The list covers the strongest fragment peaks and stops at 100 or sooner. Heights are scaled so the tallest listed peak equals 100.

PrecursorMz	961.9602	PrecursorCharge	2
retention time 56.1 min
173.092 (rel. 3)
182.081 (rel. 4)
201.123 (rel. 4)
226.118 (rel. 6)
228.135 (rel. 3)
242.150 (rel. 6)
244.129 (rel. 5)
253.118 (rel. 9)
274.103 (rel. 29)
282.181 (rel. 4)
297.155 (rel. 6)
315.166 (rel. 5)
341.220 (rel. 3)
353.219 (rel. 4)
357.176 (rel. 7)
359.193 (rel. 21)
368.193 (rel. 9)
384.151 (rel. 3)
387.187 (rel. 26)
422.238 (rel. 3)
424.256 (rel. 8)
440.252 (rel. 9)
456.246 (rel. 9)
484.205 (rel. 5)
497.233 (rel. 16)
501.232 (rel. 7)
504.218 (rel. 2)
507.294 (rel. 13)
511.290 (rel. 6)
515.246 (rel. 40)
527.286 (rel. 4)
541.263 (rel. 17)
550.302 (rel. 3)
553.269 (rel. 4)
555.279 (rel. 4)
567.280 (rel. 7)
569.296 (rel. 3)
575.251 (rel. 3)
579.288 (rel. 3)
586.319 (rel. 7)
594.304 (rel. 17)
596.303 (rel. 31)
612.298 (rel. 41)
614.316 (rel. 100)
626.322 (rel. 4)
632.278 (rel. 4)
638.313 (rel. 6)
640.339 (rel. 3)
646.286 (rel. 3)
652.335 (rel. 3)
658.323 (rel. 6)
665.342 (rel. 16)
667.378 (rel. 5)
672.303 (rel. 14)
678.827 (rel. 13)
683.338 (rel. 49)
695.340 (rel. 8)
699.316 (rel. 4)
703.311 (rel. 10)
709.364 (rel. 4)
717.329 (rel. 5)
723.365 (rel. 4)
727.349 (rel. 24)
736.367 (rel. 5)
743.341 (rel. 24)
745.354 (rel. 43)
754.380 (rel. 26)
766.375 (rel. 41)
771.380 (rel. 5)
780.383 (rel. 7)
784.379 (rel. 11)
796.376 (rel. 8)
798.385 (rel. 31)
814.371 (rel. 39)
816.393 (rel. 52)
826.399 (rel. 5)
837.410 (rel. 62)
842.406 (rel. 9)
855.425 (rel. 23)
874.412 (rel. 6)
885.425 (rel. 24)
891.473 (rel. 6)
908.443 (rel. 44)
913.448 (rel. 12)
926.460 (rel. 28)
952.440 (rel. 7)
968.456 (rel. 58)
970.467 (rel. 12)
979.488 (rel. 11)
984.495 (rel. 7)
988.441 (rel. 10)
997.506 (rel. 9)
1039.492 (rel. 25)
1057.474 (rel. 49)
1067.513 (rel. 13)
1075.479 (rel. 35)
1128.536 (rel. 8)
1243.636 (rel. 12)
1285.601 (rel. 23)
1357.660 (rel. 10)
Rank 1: SADIQVMAGDSPLAAATAAY
Confidence in the match: 0.99
Close rivals: -
Mods: none | Theoretical neutral mass: 1921.9091 Da | Precursor error: -1.7 ppm | Intensity explained: 38% | From protein: Conserved secreted protein (CMN_00466, A0AAI8ZGD3) | Position in protein: 115-134 | Precursor neutral mass: 1921.906 Da | Peptide ends: one end was not made by the enzyme | Residues the ladder does not order: S1-D3, G9-D10, P12-L13, A15-A18
Marked peaks: y(1) 182.081, int AAT-H2O 226.118, int AAT 244.129, y(2) 253.118, b(3) 274.103, int PLA 282.181, int AAAT 315.166, int IQV 341.220, int PLAA 353.219, int DIQ 357.176, a(4) 359.193, b(4) 387.187, int PLAAA 424.256, int DIQV 456.246, b(5)-H2O 497.233, b(5) 515.246, y(6) 567.280, a(6) 586.319, b(6)-H2O 596.303, b(6) 614.316, y(7) 638.313, b(7)-H2O 727.349, b(7) 745.354, b(8)-H2O 798.385, b(8) 816.393, b(10) 988.441, b(11) 1075.479, b(13) 1285.601

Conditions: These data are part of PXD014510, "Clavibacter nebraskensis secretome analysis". The sample comes from Clavibacter nebraskensis NCPPB 2581. Sample details: material: bacterial secretome; strain: DOAB232 (weakly aggressive); medium: tomato xylem sap (non-host). Protease: trypsin. The instrument used was Q Exactive.